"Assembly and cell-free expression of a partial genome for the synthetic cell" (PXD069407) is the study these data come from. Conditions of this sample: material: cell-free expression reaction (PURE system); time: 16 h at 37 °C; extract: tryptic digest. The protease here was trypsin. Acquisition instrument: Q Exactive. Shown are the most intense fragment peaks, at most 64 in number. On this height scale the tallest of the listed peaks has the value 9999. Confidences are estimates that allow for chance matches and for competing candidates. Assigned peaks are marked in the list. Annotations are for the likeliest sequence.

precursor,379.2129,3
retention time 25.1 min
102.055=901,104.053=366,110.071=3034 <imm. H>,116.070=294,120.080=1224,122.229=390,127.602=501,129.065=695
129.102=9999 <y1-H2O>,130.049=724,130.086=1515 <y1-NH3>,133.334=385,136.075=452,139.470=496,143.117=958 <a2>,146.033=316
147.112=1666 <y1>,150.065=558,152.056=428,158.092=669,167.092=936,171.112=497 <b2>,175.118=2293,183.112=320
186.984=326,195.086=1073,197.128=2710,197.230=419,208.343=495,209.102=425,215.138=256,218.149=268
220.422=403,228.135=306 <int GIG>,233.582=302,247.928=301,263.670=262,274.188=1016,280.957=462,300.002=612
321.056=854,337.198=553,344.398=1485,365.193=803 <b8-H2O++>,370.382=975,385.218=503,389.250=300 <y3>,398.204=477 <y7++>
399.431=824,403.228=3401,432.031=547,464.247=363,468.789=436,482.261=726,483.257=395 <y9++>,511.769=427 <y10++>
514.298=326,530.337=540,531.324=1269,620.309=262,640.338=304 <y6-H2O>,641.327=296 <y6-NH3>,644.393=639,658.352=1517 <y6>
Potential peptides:
#1 IGIGHPGDKNK [99%]
Theoretical neutral mass: 1134.6146 Da
Bonds covered: 6 of 10
Source protein: Peptidyl-tRNA hydrolase (pth, P0A7D3)
Neutral mass: 1134.617 Da
Order not shown by the fragments: I3-G4, P6-D8, K9-N10